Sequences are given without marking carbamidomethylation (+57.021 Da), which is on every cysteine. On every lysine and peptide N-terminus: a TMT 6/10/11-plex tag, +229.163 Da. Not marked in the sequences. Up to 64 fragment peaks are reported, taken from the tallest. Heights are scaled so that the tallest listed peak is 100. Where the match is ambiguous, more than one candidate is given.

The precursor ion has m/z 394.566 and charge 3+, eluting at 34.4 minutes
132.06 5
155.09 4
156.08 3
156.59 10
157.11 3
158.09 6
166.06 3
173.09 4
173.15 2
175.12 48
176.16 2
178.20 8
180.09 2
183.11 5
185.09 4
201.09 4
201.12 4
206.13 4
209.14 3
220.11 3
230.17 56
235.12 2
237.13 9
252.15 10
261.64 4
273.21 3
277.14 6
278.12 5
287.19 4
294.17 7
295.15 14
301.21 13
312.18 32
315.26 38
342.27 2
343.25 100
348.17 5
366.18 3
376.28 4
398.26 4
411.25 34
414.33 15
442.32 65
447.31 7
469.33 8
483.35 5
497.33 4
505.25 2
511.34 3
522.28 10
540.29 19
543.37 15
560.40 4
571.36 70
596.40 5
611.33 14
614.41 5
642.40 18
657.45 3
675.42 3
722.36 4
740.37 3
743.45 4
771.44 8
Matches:
- LVEAEVHR: confident, 99%
Modified residues: only the fixed ones
Bonds covered: 7 of 7
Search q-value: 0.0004
Observed mass: 1180.676 Da
Order not shown by the fragments: none
Ion assignments:
156.59 → y2^2
157.11 → y1-H2O
158.09 → y1-NH3
173.09 → EA-CO internal
175.12 → y1
201.09 → EA internal
206.13 → y3^2
209.14 → VH-CO internal
230.17 → whole tag
237.13 → VH internal
261.64 → y4-H2O^2
294.17 → y2-H2O
295.15 → y2-NH3
312.18 → y2
315.26 → a1
343.25 → b1
348.17 → EVH-H2O internal
366.18 → EVH internal
411.25 → y3
414.33 → a2
442.32 → b2
522.28 → y4-H2O
540.29 → y4
543.37 → a3
571.36 → b3
611.33 → y5
614.41 → a4
642.40 → b4
722.36 → y6-H2O
740.37 → y6
743.45 → a5
771.44 → b5

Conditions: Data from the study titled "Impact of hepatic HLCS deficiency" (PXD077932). This sample is of Mus musculus origin. Sample conditions: run type: fraction series; material: liver; genotype: Hlcs floxed; time: 24 h fasted; tmt mix: eGFP-injected control and iCre-injected Hlcs liver knockout; fraction: 20. The digestion used trypsin. Fragmentation: HCD; instrument: Orbitrap Fusion Lumos.